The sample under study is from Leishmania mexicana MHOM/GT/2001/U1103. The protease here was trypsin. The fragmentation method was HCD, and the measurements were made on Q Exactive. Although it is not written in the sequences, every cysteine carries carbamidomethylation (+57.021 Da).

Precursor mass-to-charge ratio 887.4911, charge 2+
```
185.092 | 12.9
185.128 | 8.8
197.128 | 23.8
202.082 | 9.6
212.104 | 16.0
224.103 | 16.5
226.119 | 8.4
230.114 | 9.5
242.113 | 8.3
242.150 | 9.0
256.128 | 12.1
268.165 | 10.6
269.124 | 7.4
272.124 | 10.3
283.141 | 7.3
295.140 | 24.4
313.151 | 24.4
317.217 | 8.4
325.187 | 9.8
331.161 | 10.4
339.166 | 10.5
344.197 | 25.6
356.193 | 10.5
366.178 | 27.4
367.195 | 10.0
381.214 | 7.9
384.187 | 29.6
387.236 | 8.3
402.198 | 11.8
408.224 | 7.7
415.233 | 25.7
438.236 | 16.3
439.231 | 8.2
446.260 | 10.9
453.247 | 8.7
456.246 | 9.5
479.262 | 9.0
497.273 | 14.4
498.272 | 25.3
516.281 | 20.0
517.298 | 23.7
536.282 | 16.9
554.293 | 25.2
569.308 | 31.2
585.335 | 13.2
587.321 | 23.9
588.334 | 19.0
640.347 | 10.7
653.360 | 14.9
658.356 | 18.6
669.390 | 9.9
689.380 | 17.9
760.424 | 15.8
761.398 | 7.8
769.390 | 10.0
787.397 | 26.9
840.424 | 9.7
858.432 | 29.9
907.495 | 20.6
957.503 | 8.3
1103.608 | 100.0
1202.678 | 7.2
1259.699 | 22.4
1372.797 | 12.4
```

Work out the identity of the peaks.
y3 at 317.217, y4 at 446.260, y5 at 517.298, y6 at 588.334, y7 at 689.380, y8 at 760.424, y9 at 907.495, y11 at 1103.608, y12 at 1202.678, y13 at 1259.699, b3 at 230.114, b4 at 331.161, b5 at 402.198, b3-H2O at 212.104, b4-H2O at 313.151, b5-H2O at 384.187, b6-H2O at 497.273, b7-H2O at 554.293, b8-H2O at 653.360, int ALG at 242.150, int AAE at 272.124, int PVF at 344.197, int PVFA at 415.233, int PVFAT at 516.281, int PVFATA at 587.321

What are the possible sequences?
AGTTALGVPVFATAAEAVK
Reliability: 99%
Competing matches: -

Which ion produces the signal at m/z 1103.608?
At m/z 1103.608 the ion is y11, which denotes the last 11 residues (PVFATAAEAVK), charge 1+.

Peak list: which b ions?
b3, b4 and b5.

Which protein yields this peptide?
Succinate--CoA ligase [ADP-forming] subunit alpha, mitochondrial (LMXM_25_2130, E9AXU6), residues 50 to 68 (other genes whose proteins hold it: 1).